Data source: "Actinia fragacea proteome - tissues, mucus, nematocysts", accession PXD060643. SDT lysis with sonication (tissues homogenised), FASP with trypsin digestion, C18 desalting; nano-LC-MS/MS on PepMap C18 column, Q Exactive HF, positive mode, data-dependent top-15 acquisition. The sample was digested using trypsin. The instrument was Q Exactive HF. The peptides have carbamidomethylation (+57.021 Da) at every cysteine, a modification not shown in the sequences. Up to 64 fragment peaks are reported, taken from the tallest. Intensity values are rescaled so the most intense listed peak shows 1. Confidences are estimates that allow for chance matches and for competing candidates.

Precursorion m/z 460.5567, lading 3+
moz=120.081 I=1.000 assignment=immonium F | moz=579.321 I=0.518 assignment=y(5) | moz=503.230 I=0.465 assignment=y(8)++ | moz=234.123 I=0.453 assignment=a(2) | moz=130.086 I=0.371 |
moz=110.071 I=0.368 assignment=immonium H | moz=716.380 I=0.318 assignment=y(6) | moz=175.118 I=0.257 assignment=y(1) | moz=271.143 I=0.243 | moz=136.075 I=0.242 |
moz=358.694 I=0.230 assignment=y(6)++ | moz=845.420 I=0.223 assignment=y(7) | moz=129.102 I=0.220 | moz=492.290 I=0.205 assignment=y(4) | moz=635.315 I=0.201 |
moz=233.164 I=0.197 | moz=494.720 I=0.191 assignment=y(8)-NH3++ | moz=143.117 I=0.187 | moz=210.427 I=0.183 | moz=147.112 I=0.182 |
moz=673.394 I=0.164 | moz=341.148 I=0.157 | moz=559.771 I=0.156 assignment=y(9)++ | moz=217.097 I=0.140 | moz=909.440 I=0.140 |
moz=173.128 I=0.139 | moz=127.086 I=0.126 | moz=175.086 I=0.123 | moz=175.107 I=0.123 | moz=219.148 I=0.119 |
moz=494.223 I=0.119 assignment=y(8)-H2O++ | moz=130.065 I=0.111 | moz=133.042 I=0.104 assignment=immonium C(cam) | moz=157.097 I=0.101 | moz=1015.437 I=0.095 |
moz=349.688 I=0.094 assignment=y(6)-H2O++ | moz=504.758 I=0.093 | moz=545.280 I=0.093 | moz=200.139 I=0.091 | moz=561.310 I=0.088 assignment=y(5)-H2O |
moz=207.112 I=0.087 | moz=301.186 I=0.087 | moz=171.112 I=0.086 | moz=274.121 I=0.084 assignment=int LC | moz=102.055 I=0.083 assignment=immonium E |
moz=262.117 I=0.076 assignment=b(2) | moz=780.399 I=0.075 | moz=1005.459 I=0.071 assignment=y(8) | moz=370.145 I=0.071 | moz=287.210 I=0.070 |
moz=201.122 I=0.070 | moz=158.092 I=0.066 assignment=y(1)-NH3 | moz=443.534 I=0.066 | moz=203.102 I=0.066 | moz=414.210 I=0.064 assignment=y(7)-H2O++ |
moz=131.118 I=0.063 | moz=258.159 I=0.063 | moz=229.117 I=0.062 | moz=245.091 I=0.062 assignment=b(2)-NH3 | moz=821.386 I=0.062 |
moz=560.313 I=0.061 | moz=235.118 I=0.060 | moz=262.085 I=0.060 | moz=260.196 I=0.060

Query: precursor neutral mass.
From (m/z − 1.00728) × 3 we get 1378.648 Da.

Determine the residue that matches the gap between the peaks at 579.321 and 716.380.
The separation is 137.059, consistent with histidine (H) at residue mass 137.059.

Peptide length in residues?
Number of residues: 11.

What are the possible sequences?
NFLCEHSGFIR
Chance of being right: 99%

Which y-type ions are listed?
y1, y4, y5, y6, y7, y8 and y9.

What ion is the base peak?
m/z 120.081 represents immonium F, namely the immonium ion of phenylalanine.

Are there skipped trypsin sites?
Missed cleavages: none.

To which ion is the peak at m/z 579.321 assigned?
The signal at m/z 579.321 is annotated y(5): the last 5 residues (SGFIR), charge 1+.